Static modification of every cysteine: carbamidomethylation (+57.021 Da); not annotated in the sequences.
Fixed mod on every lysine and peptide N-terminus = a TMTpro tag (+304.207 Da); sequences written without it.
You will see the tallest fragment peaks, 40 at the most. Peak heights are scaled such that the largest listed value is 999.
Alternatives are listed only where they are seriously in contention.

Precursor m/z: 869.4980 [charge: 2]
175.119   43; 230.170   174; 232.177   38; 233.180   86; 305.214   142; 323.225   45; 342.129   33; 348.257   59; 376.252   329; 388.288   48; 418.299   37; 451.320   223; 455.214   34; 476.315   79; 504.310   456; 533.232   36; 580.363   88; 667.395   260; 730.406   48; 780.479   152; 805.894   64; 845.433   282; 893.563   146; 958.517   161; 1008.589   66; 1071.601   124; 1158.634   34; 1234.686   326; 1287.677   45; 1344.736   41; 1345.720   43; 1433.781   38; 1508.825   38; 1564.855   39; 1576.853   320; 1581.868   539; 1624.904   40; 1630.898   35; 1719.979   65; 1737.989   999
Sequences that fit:
1. AQPEDIISEK, 0.99
Modified residues: only the fixed ones
Formula: C64[13C]14H130N14[15N]4O25
Protein: Sulfurtransferase (MPST, A0A9F2PL95)
Position in protein: 283-292
Precursor neutral mass: 1736.981 Da
Order not shown by the fragments: P3-E4
Fragment ions:
  305.214 whole tag
  342.129 internal PED
  348.257 a1
  376.252 b1
  451.320 y1
  455.214 internal PEDI
  476.315 a2
  504.310 b2
  580.363 y2
  667.395 y3
  730.406 b4
  780.479 y4
  845.433 b5
  893.563 y5
  958.517 b6
  1008.589 y6
  1071.601 b7
  1158.634 b8
  1234.686 y8
  1287.677 b9
  1344.736 y9-H2O
  1345.720 y9-NH3
  1737.989 parent

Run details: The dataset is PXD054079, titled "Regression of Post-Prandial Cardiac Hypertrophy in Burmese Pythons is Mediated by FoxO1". Sampled organism(s): Python bivittatus. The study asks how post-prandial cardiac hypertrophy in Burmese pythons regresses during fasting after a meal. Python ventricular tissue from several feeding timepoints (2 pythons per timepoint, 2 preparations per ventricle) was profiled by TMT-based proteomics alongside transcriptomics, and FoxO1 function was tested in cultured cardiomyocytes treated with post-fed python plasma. Sample details: material: heart ventricle tissue; mixed: pooled feeding timepoints (TMT multiplex). The protease used was trypsin. Spectrometer: Q Exactive HF-X. Peaks come from MaxQuant's processed lists, in which most multiply charged fragments are given as 1+.